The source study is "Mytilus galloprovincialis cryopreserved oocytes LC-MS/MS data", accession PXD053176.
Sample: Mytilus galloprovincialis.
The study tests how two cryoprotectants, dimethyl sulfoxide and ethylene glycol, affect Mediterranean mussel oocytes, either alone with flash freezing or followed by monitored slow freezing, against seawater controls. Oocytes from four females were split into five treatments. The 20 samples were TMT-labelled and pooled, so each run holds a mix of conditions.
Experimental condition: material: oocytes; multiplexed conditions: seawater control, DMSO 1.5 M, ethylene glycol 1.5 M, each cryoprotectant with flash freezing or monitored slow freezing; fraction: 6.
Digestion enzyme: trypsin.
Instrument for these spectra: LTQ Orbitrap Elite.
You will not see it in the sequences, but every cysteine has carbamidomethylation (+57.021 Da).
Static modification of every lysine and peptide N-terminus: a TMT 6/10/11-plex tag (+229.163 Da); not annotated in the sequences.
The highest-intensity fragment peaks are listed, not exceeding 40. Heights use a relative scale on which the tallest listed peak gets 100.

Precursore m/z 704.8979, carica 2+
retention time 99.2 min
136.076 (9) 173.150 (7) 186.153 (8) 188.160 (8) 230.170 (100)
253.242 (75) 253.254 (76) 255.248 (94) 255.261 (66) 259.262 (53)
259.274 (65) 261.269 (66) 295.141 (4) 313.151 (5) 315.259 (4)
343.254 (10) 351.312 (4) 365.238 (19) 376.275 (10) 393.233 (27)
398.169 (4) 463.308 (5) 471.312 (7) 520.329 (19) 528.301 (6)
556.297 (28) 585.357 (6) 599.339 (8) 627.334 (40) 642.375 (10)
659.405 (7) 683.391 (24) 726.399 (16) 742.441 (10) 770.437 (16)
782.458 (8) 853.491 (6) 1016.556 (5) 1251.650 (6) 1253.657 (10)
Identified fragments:
y(1) +K	376.275
y(2) +S	463.308
y(3) +G	520.329
y(4) +Y	683.391
y(5) +V	782.458
y(6) +A	853.491
y(7) +Y	1016.556
b(1) +Y	393.233
b(2) +Y	556.297
b(3) +A	627.334
b(4) +V	726.399
a(1)	365.238
a(2)	528.301
a(3)	599.339
imm. Y	136.076
intact tag	230.170
What it could be:
1) YYAVYGSK, probability 99%
Molecular formula: C62[13C]8H103N11[15N]2O17 | Share of listed intensity explained: 35% | Backbone bonds with an ion: 7 of 7 | Residues whose order the peaks leave open: none